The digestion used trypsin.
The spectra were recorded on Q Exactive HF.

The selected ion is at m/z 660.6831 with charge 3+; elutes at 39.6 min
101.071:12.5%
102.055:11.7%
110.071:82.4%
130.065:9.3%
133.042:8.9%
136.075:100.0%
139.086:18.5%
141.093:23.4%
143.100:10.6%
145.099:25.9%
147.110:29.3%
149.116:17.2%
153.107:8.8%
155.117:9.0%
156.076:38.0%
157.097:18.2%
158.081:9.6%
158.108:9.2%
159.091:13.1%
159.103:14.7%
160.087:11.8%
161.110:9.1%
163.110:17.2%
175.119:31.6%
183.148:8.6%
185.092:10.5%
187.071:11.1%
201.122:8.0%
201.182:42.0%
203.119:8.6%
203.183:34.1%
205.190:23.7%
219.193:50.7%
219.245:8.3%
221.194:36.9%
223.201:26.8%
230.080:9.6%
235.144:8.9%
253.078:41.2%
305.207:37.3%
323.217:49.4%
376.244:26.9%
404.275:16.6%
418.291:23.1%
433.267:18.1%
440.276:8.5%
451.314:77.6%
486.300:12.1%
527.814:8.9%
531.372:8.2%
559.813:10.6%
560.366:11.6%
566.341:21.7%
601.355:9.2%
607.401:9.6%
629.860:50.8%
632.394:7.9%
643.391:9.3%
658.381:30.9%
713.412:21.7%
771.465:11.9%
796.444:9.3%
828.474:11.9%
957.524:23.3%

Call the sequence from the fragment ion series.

At charge 3+, a precursor m/z of 660.6831 gives a neutral mass of 1979.027 Da.

y series, reading in from the C-terminus, initial value water plus a proton (19.018):
y1 451.314: +432.296 = K(+304.21)
y2 566.341: +115.027 = D
y3 713.412: +147.071 = F
Remainder from the last y ion to MH+: 1266.62 = a stretch of undetermined residues

Start at 1.007 (a proton) and follow the b series from the N-terminus:
b1 376.244: +375.237 = A with the terminal +304.21
b2 433.267: +57.023 = G
b4 601.355: +168.088 = tentatively A + P, order unknown
b5 658.381: +57.026 = G
b6 771.465: +113.084 = L/I
b7 828.474: +57.009 = G
b8 957.524: +129.050 = E

Across the two ladders, b 957.524 to the complement of y 713.412: 310.11 = tentatively M(+15.99) + Y, order unknown

The steps fix (itraq8)-AG[168.088]GLGE[310.11]FDK(itraq8), where a mass stands for residues that they leave open. Read L as L or I.

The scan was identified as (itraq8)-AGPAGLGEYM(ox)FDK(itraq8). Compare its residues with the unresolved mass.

168.088: PA, 168.090 by calculation
310.11: YM(ox), 310.099 by calculation
Calculated mass 1979.028 Da; observed 1979.027 Da.

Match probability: 99%
Fragment assignments: 451.314: y1; 566.341: y2; 713.412: y3; 376.244: b1; 433.267: b2; 601.355: b4; 658.381: b5; 771.465: b6; 828.474: b7; 957.524: b8; 796.444: y4-64; 102.055: imm E; 136.075: imm Y